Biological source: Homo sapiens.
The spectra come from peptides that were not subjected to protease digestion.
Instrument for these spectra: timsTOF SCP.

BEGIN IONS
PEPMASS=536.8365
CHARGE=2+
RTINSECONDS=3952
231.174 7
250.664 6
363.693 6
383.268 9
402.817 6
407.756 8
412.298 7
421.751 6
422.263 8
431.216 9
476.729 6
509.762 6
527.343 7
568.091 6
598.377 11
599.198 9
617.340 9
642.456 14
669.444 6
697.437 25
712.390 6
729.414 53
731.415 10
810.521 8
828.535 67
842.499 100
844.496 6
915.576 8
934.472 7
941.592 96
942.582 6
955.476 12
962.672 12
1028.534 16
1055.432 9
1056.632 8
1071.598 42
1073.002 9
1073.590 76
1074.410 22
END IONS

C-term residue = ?
L/I (leucine or isoleucine).

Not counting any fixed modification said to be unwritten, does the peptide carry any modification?
No.

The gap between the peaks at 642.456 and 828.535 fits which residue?
The gap equals 186.079 and corresponds to tryptophan (W), which has a residue mass of 186.079.

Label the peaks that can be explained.
231.174 -> y2, 642.456 -> y6, 828.535 -> y7, 431.216 -> b3, 729.414 -> b6, 842.499 -> b7, 421.751 -> b7²⁺, 712.390 -> b6-NH3, 383.268 -> internal GLIV, 412.298 -> internal KGLI

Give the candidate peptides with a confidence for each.
MIWKGLIVL (confident, 99%)